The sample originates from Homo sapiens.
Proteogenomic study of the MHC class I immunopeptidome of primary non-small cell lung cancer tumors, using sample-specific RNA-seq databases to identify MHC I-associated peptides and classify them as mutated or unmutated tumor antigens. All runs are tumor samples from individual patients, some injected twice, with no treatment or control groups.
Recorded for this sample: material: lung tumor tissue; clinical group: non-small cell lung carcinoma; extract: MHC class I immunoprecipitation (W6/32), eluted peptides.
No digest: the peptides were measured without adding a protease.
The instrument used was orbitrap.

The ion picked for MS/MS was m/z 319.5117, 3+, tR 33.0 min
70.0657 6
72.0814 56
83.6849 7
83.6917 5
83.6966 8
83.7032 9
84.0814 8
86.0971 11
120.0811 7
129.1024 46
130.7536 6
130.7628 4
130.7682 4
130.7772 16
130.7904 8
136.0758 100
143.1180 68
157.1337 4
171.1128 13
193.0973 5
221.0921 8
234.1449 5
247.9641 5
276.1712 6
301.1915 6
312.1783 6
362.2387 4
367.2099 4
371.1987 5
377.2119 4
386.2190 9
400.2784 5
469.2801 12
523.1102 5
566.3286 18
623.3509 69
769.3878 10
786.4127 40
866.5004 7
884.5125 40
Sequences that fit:
1. AVYGGFKSK	very strong
Elemental formula: C45H69N11O12
Theoretical neutral mass: 955.5127 Da
Precursor mass error: +0.6 ppm
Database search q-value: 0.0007
Source protein: All-trans-retinol dehydrogenase [NAD(+)] ADH1B (ADH1B, P00325)
Protein positions: 318-326
Organism: Homo sapiens
Order not fixed by the main ion series: A1-V2, G5-F6, S8-K9
Identified fragments: 72.0814 Imm-V; 84.0814 Imm-K-NH3; 120.0811 Imm-F; 129.1024 y1-H2O; 136.0758 Imm-Y; 143.1180 a2; 171.1128 b2; 193.0973 int. YG-CO; 221.0921 int. YG; 234.1449 y2; 276.1712 int. FK; 312.1783 y6++; 362.2387 y3; 566.3286 y5; 623.3509 y6; 769.3878 y7-NH3; 786.4127 y7